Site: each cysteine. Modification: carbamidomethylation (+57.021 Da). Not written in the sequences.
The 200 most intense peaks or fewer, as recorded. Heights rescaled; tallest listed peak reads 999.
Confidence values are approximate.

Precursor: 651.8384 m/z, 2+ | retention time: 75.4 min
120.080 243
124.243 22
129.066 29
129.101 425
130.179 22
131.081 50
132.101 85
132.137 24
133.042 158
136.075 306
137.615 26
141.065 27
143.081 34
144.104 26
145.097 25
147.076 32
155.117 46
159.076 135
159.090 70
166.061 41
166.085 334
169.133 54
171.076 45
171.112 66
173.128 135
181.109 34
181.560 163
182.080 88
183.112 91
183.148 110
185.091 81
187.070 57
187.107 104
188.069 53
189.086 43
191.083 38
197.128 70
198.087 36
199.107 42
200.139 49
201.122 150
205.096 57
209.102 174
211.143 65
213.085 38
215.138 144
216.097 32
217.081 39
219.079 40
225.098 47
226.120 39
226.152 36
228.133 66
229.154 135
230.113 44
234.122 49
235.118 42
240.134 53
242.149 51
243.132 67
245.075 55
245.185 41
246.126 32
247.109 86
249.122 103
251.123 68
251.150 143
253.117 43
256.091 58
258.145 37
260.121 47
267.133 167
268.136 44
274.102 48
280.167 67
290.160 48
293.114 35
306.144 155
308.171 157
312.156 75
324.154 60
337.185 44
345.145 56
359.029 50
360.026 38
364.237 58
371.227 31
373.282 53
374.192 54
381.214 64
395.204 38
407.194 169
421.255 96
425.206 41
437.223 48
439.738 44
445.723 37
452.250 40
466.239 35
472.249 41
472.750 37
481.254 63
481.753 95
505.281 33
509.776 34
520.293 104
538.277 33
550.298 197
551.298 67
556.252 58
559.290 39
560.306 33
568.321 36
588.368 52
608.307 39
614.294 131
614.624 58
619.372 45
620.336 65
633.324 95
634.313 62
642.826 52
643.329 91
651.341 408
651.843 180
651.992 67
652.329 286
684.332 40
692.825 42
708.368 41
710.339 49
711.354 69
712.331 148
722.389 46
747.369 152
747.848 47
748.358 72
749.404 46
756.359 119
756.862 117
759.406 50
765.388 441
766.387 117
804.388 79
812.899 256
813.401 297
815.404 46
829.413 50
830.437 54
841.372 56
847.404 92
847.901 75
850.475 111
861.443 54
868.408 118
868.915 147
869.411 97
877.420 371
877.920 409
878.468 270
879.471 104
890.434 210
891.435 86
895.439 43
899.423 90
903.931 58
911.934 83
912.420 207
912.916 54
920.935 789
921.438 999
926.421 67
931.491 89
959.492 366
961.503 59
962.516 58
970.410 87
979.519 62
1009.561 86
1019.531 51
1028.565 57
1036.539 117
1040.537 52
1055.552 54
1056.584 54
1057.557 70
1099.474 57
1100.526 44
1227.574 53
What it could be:
#1 HAVLETNLTGTF (0.99)
PTMs: none; Elemental formula: C58H91N15O19; Error: +0.5 ppm; Organism: Homo sapiens; Precursor neutral mass: 1301.662 Da; Order not shown by the fragments: H1-A2, T6-N7
Fragment annotation:
- F immonium, 120.080
- y1+, 166.085
- a2+, 181.109
- b2+, 209.102
- y2-H2O+, 249.122
- internal TGT, 260.121
- y2+, 267.133
- y2+ iso1, 268.136
- b3-H2O+, 290.160
- y3-H2O+, 306.144
- b3+, 308.171
- y3+, 324.154
- b7-H2O++, 374.192
- y4-H2O+, 407.194
- b4+, 421.255
- y4+, 425.206
- b8++, 439.738
- b9-H2O++, 481.254
- b9-NH3++, 481.753
- b5+, 550.298
- b5+ iso1, 551.298
- y6-H2O+, 634.313
- prec-H2O++, 642.826
- prec-NH3++, 643.329
- b7-H2O+, 747.369
- b7-NH3+, 748.358
- b7+, 765.388
- b7+ iso1, 766.387
- a8+, 850.475
- b8-NH3+, 861.443
- b8+, 878.468
- b8+ iso1, 879.471
- b9-H2O+, 961.503
- b9+, 979.519
- b10+, 1036.539

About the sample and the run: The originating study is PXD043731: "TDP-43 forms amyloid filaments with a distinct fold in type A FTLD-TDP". This sample is of Homo sapiens origin. Digestion protease: chymotrypsin. MS instrument: Orbitrap Eclipse | fragmentation: HCD.